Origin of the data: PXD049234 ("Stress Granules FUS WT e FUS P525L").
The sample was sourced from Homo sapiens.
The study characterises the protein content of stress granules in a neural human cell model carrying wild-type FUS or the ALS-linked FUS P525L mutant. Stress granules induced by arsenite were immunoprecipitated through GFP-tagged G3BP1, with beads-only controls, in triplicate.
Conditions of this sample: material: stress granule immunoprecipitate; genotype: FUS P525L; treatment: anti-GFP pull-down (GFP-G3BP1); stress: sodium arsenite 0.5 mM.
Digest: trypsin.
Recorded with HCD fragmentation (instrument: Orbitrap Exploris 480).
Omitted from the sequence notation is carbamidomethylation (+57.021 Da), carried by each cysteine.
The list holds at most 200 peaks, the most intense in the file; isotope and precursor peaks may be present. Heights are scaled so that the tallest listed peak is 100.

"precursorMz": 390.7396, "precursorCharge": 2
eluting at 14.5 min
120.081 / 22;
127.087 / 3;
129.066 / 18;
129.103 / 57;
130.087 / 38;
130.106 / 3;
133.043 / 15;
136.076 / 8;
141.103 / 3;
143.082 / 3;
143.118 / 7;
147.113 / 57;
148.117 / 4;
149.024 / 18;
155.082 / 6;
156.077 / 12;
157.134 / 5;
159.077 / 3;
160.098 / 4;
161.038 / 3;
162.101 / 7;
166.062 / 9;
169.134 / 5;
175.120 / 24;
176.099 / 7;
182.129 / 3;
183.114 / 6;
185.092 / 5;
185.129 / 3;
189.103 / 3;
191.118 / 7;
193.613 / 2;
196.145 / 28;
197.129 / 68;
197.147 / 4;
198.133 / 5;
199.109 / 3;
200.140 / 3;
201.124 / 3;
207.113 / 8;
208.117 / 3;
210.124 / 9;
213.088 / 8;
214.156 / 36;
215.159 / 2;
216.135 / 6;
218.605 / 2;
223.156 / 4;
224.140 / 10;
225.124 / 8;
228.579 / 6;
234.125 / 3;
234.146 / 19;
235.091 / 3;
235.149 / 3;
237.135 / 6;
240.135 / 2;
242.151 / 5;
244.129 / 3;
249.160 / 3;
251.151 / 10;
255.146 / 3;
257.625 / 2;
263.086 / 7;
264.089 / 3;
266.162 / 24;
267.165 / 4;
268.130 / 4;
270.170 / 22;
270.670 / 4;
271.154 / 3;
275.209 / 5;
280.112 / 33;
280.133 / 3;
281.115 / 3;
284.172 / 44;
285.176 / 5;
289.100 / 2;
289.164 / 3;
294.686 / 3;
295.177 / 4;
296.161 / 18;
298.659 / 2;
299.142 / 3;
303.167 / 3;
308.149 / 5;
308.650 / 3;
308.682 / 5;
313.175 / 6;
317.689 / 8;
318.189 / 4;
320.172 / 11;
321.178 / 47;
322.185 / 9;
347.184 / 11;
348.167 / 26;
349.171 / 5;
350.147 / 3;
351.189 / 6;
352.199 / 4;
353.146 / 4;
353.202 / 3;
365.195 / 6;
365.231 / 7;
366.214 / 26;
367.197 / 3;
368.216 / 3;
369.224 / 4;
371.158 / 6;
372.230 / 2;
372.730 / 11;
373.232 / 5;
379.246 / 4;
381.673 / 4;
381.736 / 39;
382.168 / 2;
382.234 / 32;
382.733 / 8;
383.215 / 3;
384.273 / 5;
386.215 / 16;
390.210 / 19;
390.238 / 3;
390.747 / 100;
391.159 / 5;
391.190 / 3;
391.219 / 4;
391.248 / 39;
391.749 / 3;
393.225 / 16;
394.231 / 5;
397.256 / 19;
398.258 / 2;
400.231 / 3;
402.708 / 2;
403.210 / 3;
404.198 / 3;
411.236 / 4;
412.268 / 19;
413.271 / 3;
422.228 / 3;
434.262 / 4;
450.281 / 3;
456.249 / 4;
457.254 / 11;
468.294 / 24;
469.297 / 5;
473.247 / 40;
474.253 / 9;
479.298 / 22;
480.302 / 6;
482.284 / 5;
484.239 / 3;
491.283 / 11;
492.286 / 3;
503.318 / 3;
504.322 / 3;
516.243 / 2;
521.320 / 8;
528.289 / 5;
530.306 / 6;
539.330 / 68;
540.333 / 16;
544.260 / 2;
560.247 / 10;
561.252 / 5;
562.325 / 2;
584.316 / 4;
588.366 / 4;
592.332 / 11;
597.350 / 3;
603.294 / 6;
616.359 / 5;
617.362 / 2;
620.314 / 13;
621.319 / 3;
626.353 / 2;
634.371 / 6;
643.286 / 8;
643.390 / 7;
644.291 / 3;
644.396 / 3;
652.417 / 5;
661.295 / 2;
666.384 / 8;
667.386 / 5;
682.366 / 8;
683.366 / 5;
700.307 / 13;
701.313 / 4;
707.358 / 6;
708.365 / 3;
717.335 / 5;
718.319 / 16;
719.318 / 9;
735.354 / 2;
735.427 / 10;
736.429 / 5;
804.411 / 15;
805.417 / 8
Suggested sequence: QIAAIHK [99%]
PTMs: none
Monoisotopic mass: 779.4654 Da
Intensity explained: 35%
Cleavages seen: 6 of 6
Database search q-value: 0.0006
From protein: Structural maintenance of chromosomes protein 3 (SMC3, Q9UQE7)
Residues the ladder does not order: none
Annotated peaks:
129.103 → y1-H2O
130.087 → y1-NH3
130.106 → y1-H2O 13C
147.113 → y1
148.117 → y1 13C
214.156 → a2
215.159 → a2 13C
224.140 → b2-H2O
225.124 → b2-NH3
242.151 → b2
266.162 → y2-H2O
267.165 → y2-H2O 13C
270.170 → y5++
270.670 → y5++ 13C
284.172 → y2
285.176 → y2 13C
295.177 → b3-H2O
296.161 → b3-NH3
308.682 → b6-H2O++
317.689 → b6++
318.189 → b6++ 13C
366.214 → b4-H2O
367.197 → b4-NH3
379.246 → y3-H2O
381.736 → prec-H2O++
382.234 → prec-H2O++ 13C
382.733 → prec-H2O++ 13C2
393.225 → internal AAIH
394.231 → internal AAIH 13C
397.256 → y3
398.258 → y3 13C
450.281 → y4-H2O
468.294 → y4
469.297 → y4 13C
479.298 → b5-H2O
480.302 → b5-H2O 13C
539.330 → y5
540.333 → y5 13C
616.359 → b6-H2O
617.362 → b6-H2O 13C
634.371 → b6
652.417 → y6
Another precursor seems to contribute: QVHPDTGISSK, charge 3, m/z 390.20; its peaks: y2 234.146, y3 321.178, b3 365.195, y4 434.262, y5 491.283, y6 592.332, y7 707.358, y8 804.411